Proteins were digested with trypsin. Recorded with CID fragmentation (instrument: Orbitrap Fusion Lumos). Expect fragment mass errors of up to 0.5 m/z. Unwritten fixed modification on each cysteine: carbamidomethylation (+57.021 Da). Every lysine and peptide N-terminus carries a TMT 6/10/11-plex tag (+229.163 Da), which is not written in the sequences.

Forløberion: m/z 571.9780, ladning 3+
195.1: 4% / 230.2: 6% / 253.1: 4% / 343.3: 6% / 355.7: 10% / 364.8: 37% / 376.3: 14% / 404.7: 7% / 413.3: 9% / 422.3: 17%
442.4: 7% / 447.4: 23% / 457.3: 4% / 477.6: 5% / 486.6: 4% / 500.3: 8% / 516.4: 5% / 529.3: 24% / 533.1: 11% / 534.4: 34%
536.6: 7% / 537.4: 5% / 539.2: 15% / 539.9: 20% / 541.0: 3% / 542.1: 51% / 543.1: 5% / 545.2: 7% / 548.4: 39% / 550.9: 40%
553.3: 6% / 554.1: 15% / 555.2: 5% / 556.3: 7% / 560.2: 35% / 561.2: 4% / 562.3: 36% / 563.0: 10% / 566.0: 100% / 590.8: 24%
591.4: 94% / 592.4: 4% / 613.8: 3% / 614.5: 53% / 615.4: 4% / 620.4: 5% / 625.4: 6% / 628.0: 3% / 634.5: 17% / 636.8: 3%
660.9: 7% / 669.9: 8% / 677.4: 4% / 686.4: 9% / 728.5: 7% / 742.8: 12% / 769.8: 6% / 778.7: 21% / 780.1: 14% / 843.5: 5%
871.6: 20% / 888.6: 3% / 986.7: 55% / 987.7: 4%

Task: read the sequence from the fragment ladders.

Taking the precursor at m/z 571.9780 with its charge of 3+, we get a neutral mass of 1712.912 Da.

y ions read from the C-terminal end; the starting point is water plus a proton (19.018):
y1 376.3: +357.3 = K(+229.16)
y2 447.4: +71.1 = A
y3 534.4: +87.0 = S
y4 591.4: +57.0 = G
y5 728.5: +137.1 = H
y6 843.5: +115.0 = D
From the last y ion to the intact peptide (MH+): 870.4 = an unread stretch

Start at 1.007 (a proton) and follow the b series from the N-terminus:
b1 343.3: +342.3 = L/I with the terminal +229.16
b2 442.4: +99.1 = V
b4 614.5: +172.1 = a mass that would fit A + T, or D + G
b5 742.8: +128.3 = Q
b6 871.6: +128.8 = E
b7 986.7: +115.1 = D

These singly charged ions give only part of the sequence: LV<172.1>QEDHGSAK. L is written for L/I.

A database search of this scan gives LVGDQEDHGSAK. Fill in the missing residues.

The gap of 172.1 is GD, calculated 172.048.
Total: 1712.910 Da calculated, 1712.912 Da from the precursor.

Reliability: firm
Assigned peaks: y1 = 376.3, y2 = 447.4, y3 = 534.4, y4 = 591.4, y5 = 728.5, y5²⁺ = 364.8, y6 = 843.5, y6²⁺ = 422.3, y8²⁺ = 550.9, y11²⁺ = 686.4, b1 = 343.3, b2 = 442.4, b4 = 614.5, b5 = 742.8, b6 = 871.6, b7 = 986.7, b8²⁺ = 562.3, b9²⁺ = 590.8, b10²⁺ = 634.5, b11²⁺ = 669.9, y3-H2O = 516.4, y6-H2O²⁺ = 413.3, parent-H2O³⁺ = 566.0, y4 isotope = 592.4, b4 isotope = 615.4, b7 isotope = 987.7